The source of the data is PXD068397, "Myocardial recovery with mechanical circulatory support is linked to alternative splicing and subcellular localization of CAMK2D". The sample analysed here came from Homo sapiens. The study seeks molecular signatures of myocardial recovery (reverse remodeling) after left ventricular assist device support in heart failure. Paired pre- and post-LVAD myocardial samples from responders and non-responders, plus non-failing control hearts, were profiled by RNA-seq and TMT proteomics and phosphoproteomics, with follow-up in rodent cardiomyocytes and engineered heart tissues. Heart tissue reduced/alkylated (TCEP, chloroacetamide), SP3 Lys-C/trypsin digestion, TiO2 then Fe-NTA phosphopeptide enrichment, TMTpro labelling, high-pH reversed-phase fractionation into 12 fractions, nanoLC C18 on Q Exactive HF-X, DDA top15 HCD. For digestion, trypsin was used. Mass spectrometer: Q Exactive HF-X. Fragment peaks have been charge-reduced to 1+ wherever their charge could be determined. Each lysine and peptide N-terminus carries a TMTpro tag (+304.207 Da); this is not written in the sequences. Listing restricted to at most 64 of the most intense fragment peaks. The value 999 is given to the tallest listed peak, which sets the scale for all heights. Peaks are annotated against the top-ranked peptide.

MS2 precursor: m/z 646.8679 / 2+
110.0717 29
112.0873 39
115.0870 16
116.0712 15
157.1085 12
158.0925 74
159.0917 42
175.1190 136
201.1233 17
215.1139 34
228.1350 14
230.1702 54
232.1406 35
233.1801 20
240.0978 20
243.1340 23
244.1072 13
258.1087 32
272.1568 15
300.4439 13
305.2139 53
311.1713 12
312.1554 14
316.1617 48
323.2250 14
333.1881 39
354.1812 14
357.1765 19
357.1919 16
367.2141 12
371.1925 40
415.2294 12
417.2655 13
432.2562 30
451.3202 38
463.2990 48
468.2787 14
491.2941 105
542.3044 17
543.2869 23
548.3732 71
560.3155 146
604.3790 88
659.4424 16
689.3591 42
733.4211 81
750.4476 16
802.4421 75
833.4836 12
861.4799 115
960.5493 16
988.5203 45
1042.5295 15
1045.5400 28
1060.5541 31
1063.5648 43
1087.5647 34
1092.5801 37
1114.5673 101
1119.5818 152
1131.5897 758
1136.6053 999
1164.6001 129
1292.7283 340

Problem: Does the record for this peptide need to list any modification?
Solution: None.

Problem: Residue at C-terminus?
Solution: Arginine, R.

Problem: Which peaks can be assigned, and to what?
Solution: 175.1190 is y1 | 232.1406 is y2 | 333.1881 is y3 | 432.2562 is y4 | 560.3155 is y5 | 689.3591 is y6 | 802.4421 is y7 | 491.2941 is b1 | 604.3790 is b2 | 733.4211 is b3 | 861.4799 is b4 | 960.5493 is b5 | 157.1085 is y1-H2O | 158.0925 is y1-NH3 | 215.1139 is y2-NH3 | 316.1617 is y3-NH3 | 415.2294 is y4-NH3 | 542.3044 is y5-H2O | 543.2869 is y5-NH3 | 463.2990 is a1 | 833.4836 is a4 | 1292.7283 is parent | 357.1765 is int. EQV | 371.1925 is int. IEQ | 112.0873 is immonium R-NH3 | 159.0917 is immonium W | 305.2139 is tag ion

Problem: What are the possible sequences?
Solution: WIEQVTGR (0.99)

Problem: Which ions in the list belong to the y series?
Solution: y1, y2, y3, y4, y5, y6 and y7.

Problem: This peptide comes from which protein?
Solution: LIM and calponin homology domains-containing protein 1 (LIMCH1, Q9UPQ0), residues 30 to 37.

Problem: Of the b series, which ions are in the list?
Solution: b1, b2, b3, b4 and b5.

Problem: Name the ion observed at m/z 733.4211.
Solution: m/z 733.4211 corresponds to b3, i.e. the first 3 residues (WIE), charge 1+.